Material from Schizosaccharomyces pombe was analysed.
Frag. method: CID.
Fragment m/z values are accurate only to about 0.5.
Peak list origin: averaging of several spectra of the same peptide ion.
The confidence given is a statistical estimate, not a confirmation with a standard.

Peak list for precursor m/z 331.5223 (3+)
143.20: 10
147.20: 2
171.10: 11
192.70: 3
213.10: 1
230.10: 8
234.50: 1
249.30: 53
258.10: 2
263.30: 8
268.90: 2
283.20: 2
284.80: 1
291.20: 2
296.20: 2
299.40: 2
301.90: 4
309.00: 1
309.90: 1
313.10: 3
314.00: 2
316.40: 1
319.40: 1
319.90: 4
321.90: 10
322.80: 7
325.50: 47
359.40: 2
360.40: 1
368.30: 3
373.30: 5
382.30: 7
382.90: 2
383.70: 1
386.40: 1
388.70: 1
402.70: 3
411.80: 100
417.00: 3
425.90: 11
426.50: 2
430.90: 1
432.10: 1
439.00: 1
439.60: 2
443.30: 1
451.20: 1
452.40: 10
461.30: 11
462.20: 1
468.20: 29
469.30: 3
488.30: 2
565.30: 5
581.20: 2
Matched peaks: 143.20: a2, 171.10: b2, 230.10: a3, 258.10: b3, 263.30: b6++, 325.50: p-H2O+++, 368.30: y7++, 411.80: y8++, 452.40: y9-H2O++, 461.30: y9++, 468.20: y4, 469.30: y4 isotope, 565.30: y5
Possible peptides:
  AVSAVPHPSK | secure, 99%
Monoisotopic mass: 991.5451 Da
Order not shown by the fragments: A4-V5, H7-K10